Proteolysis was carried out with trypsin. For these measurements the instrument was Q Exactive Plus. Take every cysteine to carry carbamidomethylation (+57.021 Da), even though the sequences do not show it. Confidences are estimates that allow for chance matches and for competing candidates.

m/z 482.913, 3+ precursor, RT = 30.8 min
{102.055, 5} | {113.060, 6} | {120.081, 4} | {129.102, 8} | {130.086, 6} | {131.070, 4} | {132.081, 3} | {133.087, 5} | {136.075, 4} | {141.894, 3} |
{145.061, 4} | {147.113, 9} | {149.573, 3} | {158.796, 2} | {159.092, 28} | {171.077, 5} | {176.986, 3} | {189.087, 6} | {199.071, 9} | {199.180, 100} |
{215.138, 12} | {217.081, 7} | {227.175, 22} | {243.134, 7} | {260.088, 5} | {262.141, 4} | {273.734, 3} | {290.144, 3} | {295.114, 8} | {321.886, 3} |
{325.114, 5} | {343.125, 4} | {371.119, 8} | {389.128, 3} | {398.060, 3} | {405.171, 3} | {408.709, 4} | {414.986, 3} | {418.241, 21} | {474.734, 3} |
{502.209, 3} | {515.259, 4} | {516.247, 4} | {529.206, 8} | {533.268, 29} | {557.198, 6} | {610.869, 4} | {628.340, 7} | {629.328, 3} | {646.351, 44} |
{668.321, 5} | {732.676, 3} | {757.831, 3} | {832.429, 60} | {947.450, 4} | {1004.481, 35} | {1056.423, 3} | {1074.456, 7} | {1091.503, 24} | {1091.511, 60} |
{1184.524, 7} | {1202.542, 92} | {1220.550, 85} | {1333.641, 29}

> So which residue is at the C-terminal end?
K = lysine.

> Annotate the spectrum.
147.113 is y1 | 262.141 is y2 | 418.241 is y3 | 533.268 is y4 | 646.351 is y5 | 832.429 is y6 | 947.450 is y7 | 1004.481 is y8 | 1091.511 is y9 | 1220.550 is y10 | 1333.641 is y11 | 227.175 is b2 | 129.102 is y1-H2O | 130.086 is y1-NH3 | 515.259 is y4-H2O | 516.247 is y4-NH3 | 628.340 is y5-H2O | 629.328 is y5-NH3 | 1202.542 is y10-H2O | 199.180 is a2 | 145.061 is internal SG | 189.087 is internal ES-CO | 199.071 is internal ES-H2O | 215.138 is internal IE-CO | 217.081 is internal ES | 243.134 is internal IE | 260.088 is internal SGD | 389.128 is internal ESGD | 102.055 is Imm-E | 159.092 is Imm-W

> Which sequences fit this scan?
LIESGDWLDRDK (99%)

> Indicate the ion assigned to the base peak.
The identity of the m/z 199.180 peak is a2: the first 2 residues (LI), charge 1+, minus CO.

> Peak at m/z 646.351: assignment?
m/z: 646.351 | Ion: y5 | Description: the last 5 residues (LDRDK), charge 1+

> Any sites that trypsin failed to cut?
Yes: after R10 (1 in all).